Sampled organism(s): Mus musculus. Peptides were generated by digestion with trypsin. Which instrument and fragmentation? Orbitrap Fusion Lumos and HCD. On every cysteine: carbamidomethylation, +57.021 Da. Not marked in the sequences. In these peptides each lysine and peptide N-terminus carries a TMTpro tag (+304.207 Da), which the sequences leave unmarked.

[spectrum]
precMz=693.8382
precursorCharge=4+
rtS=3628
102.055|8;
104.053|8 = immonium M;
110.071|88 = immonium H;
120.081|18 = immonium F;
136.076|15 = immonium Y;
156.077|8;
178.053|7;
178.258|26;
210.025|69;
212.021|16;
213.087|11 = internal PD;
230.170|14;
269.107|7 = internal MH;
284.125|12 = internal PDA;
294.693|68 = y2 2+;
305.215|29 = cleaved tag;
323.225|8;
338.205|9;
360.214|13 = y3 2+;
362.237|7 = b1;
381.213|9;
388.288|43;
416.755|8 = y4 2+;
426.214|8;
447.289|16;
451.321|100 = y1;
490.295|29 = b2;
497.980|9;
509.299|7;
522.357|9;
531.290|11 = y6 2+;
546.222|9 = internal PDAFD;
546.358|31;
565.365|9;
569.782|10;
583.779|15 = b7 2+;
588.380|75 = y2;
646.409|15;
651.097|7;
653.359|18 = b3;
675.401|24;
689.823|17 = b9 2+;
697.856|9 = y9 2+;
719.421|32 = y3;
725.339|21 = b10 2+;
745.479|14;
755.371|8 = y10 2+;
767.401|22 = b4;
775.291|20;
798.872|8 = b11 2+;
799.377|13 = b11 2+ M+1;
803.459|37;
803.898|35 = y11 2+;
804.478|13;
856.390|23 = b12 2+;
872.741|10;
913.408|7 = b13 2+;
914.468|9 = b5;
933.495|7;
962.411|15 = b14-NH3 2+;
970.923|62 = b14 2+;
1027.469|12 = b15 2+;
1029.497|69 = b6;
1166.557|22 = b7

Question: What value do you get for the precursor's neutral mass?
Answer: M = (m/z − 1.00728) × 4 = 2771.324 Da.

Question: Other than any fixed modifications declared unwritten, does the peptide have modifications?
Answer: No modifications to list.

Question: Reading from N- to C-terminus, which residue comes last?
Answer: K, lysine.

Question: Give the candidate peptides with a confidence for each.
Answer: GQYNFDHPDAFDNDLMHK
Certainty: firm

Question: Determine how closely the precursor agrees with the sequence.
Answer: The calculated value is m/z 693.8388, and the resulting error is -0.8 ppm.

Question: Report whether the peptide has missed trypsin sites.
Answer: The peptide contains none.

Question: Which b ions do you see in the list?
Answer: b1, b2, b3, b4, b5, b6, b7, b9, b10, b11, b12, b13, b14 and b15.